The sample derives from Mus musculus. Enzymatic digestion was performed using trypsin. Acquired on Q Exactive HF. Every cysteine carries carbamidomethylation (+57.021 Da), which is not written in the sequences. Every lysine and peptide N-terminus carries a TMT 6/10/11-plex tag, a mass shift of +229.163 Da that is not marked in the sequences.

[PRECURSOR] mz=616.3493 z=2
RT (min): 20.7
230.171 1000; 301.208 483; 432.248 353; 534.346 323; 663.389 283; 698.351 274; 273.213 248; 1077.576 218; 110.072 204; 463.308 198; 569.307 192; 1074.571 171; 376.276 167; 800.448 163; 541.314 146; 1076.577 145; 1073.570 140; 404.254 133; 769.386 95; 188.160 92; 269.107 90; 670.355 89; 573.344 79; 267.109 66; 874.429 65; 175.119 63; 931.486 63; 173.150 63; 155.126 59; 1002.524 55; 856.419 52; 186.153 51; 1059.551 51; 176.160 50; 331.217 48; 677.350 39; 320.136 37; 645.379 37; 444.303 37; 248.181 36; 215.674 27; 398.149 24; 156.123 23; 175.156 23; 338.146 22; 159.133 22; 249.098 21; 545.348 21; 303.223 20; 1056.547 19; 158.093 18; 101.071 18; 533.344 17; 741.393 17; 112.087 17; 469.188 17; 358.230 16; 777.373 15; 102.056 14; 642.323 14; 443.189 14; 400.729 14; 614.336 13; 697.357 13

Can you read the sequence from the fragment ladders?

Precursor m/z 616.3493, charge 2+, neutral mass 1230.684 Da.

Here is the y series, read from the C-terminus and starting from water plus a proton (19.018):
y1 376.276: +357.258 = K(+229.16)
y2 463.308: +87.032 = S
y3 534.346: +71.038 = A
y4 663.389: +129.043 = E
y5 800.448: +137.059 = H
y6 931.486: +131.038 = M
MH+ - last y ion: 300.21 = A with the terminal +229.16

The b series is read from the N-terminus and starts from a proton (1.007):
b1 301.208: +300.201 = A with the terminal +229.16
b2 432.248: +131.040 = M
b3 569.307: +137.059 = H
b4 698.351: +129.044 = E
b5 769.386: +71.035 = A
b6 856.419: +87.033 = S
From the last b ion up to MH+ less water: 357.26 = K(+229.16)

It matches AMHEASK, which is 1230.680 Da by calculation.

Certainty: 0.99
What each peak is:
102.056	imm E
110.072	imm H
230.171	cleaved tag
249.098	internal HE-H2O
267.109	internal HE
269.107	internal MH
273.213	a1
301.208	b1
320.136	internal HEA-H2O
338.146	internal HEA
376.276	y1
398.149	internal MHE
400.729	y5++
404.254	a2
432.248	b2
463.308	y2
469.188	internal MHEA
534.346	y3
541.314	a3
569.307	b3
645.379	y4-H2O
663.389	y4
670.355	a4
698.351	b4
741.393	a5
769.386	b5
800.448	y5
856.419	b6
931.486	y6